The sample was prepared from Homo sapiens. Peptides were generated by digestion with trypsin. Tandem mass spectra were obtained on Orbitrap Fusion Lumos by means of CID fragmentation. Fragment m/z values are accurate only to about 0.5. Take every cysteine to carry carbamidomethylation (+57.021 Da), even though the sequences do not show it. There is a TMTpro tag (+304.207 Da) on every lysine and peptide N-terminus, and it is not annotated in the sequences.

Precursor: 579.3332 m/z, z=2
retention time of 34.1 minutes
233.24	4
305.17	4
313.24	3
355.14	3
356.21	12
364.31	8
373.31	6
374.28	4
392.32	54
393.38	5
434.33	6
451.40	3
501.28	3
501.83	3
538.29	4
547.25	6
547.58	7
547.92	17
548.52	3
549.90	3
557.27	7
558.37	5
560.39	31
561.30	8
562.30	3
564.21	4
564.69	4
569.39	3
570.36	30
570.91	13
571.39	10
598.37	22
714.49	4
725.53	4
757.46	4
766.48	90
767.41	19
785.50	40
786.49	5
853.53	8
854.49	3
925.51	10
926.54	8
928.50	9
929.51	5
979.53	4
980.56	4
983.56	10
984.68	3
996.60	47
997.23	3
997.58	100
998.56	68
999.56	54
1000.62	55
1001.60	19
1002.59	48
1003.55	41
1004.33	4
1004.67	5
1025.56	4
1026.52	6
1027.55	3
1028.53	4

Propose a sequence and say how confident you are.
SPAPGAPTR 0.99

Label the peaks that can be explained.
356.21 y3-NH3; 364.31 a1; 373.31 y3; 392.32 b1; 393.38 b1 13C; 501.28 y5; 560.39 b3; 561.30 b3 13C; 570.36 p-H2O^2; 598.37 y6; 714.49 b5; 757.46 a6; 766.48 y8; 767.41 y8 13C; 785.50 b6; 786.49 b6 13C; 983.56 b8; 984.68 b8 13C

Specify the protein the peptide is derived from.
Myb-binding protein 1A (MYBBP1A, Q9BQG0), residues 1232 to 1240.

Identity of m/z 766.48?
The peak at m/z 766.48 comes from y8, that is, the last 8 residues (PAPGAPTR), charge 1+.

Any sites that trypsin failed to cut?
Zero missed sites.